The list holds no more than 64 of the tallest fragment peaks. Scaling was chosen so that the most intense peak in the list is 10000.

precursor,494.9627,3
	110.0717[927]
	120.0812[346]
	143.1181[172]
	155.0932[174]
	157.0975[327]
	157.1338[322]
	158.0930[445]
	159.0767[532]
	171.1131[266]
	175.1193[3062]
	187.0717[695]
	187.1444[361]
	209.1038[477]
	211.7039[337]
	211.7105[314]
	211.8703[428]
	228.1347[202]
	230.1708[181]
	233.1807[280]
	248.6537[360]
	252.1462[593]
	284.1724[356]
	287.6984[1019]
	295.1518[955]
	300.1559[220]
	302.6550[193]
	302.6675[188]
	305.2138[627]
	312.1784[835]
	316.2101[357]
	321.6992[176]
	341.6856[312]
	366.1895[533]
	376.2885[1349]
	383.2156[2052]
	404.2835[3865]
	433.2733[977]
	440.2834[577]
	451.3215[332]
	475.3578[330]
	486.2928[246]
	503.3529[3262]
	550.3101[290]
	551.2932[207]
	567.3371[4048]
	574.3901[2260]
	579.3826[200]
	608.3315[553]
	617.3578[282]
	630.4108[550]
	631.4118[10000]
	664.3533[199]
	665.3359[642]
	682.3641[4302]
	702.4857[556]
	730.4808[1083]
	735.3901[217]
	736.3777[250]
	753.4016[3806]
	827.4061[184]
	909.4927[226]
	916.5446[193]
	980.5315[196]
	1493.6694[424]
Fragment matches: 175.1193 y1, 312.1784 y2, 383.2156 y3, 248.6537 y4++, 567.3371 y5, 284.1724 y5++, 682.3641 y6, 341.6856 y6++, 753.4016 y7, 909.4927 y9, 980.5315 y10, 404.2835 b1, 503.3529 b2, 574.3901 b3, 631.4118 b4, 730.4808 b5, 916.5446 b7, 158.0930 y1-NH3, 295.1518 y2-NH3, 366.1895 y3-NH3, 550.3101 y5-NH3, 665.3359 y6-NH3, 736.3777 y7-NH3, 376.2885 a1, 475.3578 a2, 702.4857 a5, 143.1181 internal VA-CO, 157.0975 internal GV, 159.0767 internal AN(deam)-CO, 171.1131 internal VA, 187.0717 internal AN(deam), 209.1038 internal AH, 228.1347 internal VAG, 300.1559 internal N(deam)AL, 110.0717 imm. H, 305.2138 intact tag
Shortlist:
- (tmtpro)-VVAGVAN(deam)ALAHR (0.99)
Theoretical neutral mass: 1481.8639 Da
Mass error: +1.6 ppm
Share of listed intensity explained: 83%
Bonds covered: 11 of 11
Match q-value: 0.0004
From protein: Hemoglobin subunit beta (HBB, P02070)
Protein's organism: Bos taurus
Precursor neutral mass: 1481.866 Da

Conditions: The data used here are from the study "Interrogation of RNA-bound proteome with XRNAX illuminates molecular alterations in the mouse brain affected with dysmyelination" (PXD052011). Sample from Mus musculus. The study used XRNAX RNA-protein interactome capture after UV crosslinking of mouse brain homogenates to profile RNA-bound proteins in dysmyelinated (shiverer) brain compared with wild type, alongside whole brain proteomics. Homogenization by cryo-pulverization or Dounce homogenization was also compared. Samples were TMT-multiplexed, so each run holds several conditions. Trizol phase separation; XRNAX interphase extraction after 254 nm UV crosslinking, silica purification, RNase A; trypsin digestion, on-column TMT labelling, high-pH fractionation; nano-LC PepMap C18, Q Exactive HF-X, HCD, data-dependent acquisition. Conditions of this sample: material: whole brain. The proteins had been digested by trypsin. The fragmentation method was HCD, and the measurements were made on Q Exactive HF-X.